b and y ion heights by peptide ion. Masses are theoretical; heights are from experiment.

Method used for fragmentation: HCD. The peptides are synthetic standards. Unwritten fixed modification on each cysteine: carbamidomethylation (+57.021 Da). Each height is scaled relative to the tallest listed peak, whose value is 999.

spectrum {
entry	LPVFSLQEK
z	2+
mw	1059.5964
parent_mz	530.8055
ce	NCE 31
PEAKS
- 147.113 28 y1
- 211.144 186 b2
- 276.155 28 y2
- 310.213 56 b3
- 376.203 4 y6^2
- 404.214 38 y3
- 425.737 5 y7^2
- 457.281 17 b4
- 474.263 999 y8^2
- 517.298 44 y4
- 544.313 16 b5
- 604.330 200 y5
- 657.397 3 b6
- 751.398 765 y6
- 785.456 11 b7
- 850.467 441 y7
- 914.498 4 b8
- 947.520 215 y8
}

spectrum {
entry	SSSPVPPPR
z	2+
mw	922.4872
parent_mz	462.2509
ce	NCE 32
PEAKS
- 175.071 22 b2
- 175.119 15 y1
- 233.642 347 y4^2
- 262.103 7 b3
- 272.172 18 y2
- 283.176 8 y5^2
- 331.703 50 y6^2
- 359.156 22 b4
- 369.224 70 y3
- 375.219 16 y7^2
- 458.225 18 b5
- 466.277 999 y4
- 565.346 61 y5
- 662.398 272 y6
- 749.430 54 y7
}

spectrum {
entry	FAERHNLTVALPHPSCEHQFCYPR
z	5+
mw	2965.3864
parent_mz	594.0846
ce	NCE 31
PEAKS
- 175.119 53 y1
- 219.113 81 b2
- 321.161 83 b5^2
- 378.183 348 b6^2
- 434.725 185 b7^2
- 435.235 173 y3
- 485.249 171 b8^2
- 494.208 141 y11^3
- 534.783 162 b9^2
- 539.894 19 y12^3
- 570.301 524 b10^2
- 572.245 110 y13^3
- 595.266 155 y4
- 609.940 17 y14^3
- 626.844 192 b11^2
- 633.619 44 y15^3
- 641.315 121 b5
- 648.766 47 y9^2
- 666.642 29 y16^3
- 675.370 38 b12^2
- 692.282 172 y10^2
- 699.674 29 b18^3
- 700.324 54 y17^3
- 740.808 999 y11^2
- 742.334 355 y5
- 743.899 33 b13^2
- 755.358 86 b6
- 809.338 60 y12^2
- 857.864 333 y13^2
- 868.442 20 b7
- 870.393 152 y6
- 914.406 41 y14^2
- 949.925 89 y15^2
- 980.478 27 b17^2
- 999.459 27 y16^2
- 1007.452 61 y7
- 1136.494 27 y8
- 1139.596 34 b10
- 1252.680 55 b11
- 1383.557 20 y10
- 1480.610 73 y11
}

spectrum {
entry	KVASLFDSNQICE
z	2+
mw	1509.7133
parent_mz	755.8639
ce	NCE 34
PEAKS
- 148.060 79 y1
- 228.171 27 b2
- 299.208 73 b3
- 308.091 999 y2
- 323.700 4 b6^2
- 381.213 11 b7^2
- 386.240 29 b4
- 421.175 54 y3
- 424.729 10 b8^2
- 481.751 45 b9^2
- 499.324 101 b5
- 545.780 66 b10^2
- 549.234 6 y4
- 602.322 6 b11^2
- 646.392 79 b6
- 761.419 83 b7
- 848.451 35 b8
- 962.494 52 b9
- 1090.553 137 b10
- 1203.637 55 b11
}